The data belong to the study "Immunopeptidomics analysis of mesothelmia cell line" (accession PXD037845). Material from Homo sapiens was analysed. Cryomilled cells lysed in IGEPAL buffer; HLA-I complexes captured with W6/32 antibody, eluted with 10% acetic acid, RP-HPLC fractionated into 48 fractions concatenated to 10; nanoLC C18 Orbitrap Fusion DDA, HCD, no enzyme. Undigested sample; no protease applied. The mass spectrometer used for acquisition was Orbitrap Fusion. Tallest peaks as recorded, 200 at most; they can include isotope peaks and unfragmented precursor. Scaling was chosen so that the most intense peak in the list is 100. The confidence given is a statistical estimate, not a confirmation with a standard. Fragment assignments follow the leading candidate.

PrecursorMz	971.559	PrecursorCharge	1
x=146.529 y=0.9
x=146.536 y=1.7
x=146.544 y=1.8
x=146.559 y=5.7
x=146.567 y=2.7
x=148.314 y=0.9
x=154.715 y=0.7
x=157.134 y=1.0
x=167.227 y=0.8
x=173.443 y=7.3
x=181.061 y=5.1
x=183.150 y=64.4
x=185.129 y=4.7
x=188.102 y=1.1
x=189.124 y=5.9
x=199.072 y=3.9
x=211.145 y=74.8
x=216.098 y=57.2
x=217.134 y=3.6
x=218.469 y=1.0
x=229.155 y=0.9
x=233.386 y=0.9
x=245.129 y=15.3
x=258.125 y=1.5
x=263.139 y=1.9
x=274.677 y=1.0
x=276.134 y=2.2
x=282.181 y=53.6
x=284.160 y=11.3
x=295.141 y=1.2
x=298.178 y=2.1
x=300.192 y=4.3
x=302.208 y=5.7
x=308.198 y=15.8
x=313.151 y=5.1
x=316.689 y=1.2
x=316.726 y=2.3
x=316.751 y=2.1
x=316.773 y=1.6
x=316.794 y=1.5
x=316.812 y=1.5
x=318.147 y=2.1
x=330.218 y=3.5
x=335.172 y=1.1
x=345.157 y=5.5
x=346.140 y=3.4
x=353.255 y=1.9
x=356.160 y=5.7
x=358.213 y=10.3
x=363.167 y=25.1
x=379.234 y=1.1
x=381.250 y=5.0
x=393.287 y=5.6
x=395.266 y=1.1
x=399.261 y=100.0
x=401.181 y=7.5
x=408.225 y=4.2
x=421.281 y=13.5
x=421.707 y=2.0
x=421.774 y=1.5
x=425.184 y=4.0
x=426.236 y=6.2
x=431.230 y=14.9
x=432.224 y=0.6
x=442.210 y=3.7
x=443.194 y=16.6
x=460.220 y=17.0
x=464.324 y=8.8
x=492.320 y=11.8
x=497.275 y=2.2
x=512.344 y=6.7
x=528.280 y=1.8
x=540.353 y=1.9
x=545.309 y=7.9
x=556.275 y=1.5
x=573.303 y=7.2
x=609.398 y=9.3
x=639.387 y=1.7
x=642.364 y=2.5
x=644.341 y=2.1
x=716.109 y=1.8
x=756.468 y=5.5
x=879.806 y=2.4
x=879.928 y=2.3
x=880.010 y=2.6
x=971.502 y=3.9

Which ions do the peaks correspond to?
189.124 -> y2 +AV; 302.208 -> y3 +L; 399.261 -> y4 +P; 512.344 -> y5 +L; 609.398 -> y6 +P; 756.468 -> y7 +F; 216.098 -> b2 +SQ; 363.167 -> b3 +F; 460.220 -> b4 +P; 573.303 -> b5 +L; 381.250 -> y4-H2O; 442.210 -> b4-H2O; 443.194 -> b4-NH3; 556.275 -> b5-NH3; 188.102 -> a2; 335.172 -> a3; 432.224 -> a4; 545.309 -> a5; 282.181 -> int. PLA; 308.198 -> int. PLP; 358.213 -> int. FPL; 395.266 -> int. LPLA; 421.281 -> int. PLPL; 492.320 -> int. PLPLA

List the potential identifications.
SQFPLPLAV [99%]

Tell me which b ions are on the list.
b2, b3, b4 and b5.

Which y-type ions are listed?
y2, y3, y4, y5, y6 and y7.

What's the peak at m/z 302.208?
For m/z 302.208, the assignment is y3: the last 3 residues (LAV), charge 1+.